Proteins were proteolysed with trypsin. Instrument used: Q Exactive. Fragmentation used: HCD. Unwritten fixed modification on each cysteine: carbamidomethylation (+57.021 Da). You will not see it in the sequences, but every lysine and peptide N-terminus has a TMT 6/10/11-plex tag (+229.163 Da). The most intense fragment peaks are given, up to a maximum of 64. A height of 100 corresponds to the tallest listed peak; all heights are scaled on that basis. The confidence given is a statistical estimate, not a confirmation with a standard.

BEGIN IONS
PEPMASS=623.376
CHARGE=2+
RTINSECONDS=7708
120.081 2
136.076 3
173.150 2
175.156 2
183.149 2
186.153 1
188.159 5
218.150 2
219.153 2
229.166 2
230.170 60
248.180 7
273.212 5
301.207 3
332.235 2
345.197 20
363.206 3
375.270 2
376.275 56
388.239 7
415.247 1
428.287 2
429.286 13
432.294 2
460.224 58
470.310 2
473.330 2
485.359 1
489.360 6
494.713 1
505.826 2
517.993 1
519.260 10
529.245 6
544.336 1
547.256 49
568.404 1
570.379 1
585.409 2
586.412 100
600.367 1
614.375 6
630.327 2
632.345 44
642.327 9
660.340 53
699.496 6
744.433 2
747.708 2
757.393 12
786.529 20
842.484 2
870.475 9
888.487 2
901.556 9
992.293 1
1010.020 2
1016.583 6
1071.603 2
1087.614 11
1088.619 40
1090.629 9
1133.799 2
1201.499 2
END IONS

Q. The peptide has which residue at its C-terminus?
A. Lysine, symbol K.

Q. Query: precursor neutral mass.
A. With 1.00728 as the proton mass, (m/z − 1.00728) × 2 = 1244.737 Da.

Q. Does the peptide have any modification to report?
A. No modification to report.

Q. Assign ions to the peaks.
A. 230.170 (whole tag), 345.197 (b1), 376.275 (y1), 460.224 (b2), 489.360 (y2), 519.260 (a3), 529.245 (b3-H2O), 547.256 (b3), 568.404 (y3-H2O), 586.412 (y3), 614.375 (p-H2O²⁺), 632.345 (a4), 642.327 (b4-H2O), 660.340 (b4), 699.496 (y4), 757.393 (b5), 786.529 (y5), 842.484 (a6), 870.475 (b6), 901.556 (y6)

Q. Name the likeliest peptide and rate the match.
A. DDSLPIK, confident

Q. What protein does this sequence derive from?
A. CD2-associated protein (CD2AP, Q9Y5K6), residues 65 to 71.

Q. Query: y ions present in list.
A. y1, y2, y3, y4, y5 and y6.

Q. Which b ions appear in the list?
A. b1, b2, b3, b4, b5 and b6.